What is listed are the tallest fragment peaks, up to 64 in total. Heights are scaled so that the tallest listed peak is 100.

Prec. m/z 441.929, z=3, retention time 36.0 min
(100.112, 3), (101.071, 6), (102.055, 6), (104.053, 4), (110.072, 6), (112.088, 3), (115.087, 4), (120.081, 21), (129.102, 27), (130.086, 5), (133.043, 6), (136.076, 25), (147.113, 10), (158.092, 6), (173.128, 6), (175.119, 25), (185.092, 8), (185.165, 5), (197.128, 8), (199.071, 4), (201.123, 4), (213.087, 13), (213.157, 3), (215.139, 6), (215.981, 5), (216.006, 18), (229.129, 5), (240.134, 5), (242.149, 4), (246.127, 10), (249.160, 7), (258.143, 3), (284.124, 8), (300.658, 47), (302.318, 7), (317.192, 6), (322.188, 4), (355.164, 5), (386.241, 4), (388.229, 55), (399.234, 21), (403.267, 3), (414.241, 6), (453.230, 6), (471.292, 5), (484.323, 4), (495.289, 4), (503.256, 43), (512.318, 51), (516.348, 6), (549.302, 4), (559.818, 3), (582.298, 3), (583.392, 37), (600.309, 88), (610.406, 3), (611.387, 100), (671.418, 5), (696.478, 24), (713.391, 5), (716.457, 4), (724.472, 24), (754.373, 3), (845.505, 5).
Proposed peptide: RIEIVLPDAAAR, very high
Chemical formula: C58H102N18O17
Precursor neutral mass: 1322.765 Da
Order taken from the database: R1-E3
Ion assignments: immonium E 102.055, immonium R-NH3 112.088, y1-NH3 158.092, y1 175.119, int. PD-CO 185.092, int. IV-CO 185.165, int. PD 213.087, int. IV 213.157, y2-NH3 229.129, int. PDA 284.124, y6++ 300.658, y3 317.192, y4 388.229, b3 399.234, a4 484.323, b4-NH3 495.289, y5 503.256, b4 512.318, y6-H2O 582.298, a5 583.392, y6 600.309, b5 611.387, a6 696.478, y7 713.391, b6 724.472

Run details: Material from Giardia duodenalis assemblage B was analysed. Conditions of this sample: strain: WBC6; material: trophozoites; genotype: wild type (untransfected); medium: modified TYI-S-33. The peptides come from proteins digested with trypsin. Spectra were recorded on Q Exactive HF using HCD fragmentation.